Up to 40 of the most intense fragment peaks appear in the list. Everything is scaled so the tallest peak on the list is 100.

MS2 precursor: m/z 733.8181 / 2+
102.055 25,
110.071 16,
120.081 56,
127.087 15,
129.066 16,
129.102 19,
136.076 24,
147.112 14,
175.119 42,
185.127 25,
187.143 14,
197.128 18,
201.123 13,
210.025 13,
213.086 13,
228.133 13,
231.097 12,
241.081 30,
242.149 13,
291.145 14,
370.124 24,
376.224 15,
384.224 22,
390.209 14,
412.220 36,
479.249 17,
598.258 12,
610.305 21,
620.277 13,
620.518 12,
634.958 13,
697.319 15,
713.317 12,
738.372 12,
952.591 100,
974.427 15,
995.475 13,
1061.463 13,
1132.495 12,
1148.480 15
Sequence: GGGYSSGGFSGGSFSR (0.65); or anything else (0.35)
Measured neutral mass: 1465.622 Da
Ion assignments: 120.081: imm(F); 136.076: imm(Y); 175.119: y1; 610.305: y6; 697.319: y7; 1132.495: y12

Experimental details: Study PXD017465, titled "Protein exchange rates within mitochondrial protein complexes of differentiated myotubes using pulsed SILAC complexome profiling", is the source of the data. This one is from Mus musculus. Sample conditions: strain: C2C12; material: differentiated myotubes, mitochondrial fraction; treatment: pulsed SILAC heavy arginine and lysine; time: 6 hours labelling. The proteins had been digested by trypsin. Measured on Q Exactive (HCD).